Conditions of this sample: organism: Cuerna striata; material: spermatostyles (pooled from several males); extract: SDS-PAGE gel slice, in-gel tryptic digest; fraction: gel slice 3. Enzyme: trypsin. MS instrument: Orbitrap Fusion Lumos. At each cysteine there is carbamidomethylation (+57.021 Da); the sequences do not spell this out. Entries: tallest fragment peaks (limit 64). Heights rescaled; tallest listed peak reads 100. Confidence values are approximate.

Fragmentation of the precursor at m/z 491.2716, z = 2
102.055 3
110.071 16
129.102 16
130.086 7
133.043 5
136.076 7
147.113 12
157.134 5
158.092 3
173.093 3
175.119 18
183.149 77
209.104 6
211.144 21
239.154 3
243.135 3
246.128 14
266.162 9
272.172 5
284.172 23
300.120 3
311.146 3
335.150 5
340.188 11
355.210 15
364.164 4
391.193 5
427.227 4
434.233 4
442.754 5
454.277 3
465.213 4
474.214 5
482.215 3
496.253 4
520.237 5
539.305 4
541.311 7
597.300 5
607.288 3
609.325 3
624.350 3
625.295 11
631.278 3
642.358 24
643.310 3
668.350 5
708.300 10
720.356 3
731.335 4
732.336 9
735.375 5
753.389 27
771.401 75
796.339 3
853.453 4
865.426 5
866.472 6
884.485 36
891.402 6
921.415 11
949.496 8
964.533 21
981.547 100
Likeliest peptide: PIETSVAHK, very high
Theoretical neutral mass: 980.5291 Da | Precursor mass error: -0.5 ppm | Intensity explained: 55% | Cleavages seen: 8 of 8 | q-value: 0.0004 | From protein: Amine oxidase domain-containing protein (g.28406, A0A1B6GBZ3) | Residues: 177-185 | Observed mass: 980.529 Da
Fragment ions:
102.055	imm E
110.071	imm H
129.102	y1-H2O
130.086	y1-NH3
147.113	y1
183.149	a2
209.104	internal AH
211.144	b2
243.135	internal IE
266.162	y2-H2O
284.172	y2
340.188	b3
355.210	y3
434.233	y8-NH3^2
454.277	y4
541.311	y5
609.325	b6-H2O
624.350	y6-H2O
642.358	y6
753.389	y7-H2O
771.401	y7
866.472	y8-H2O
884.485	y8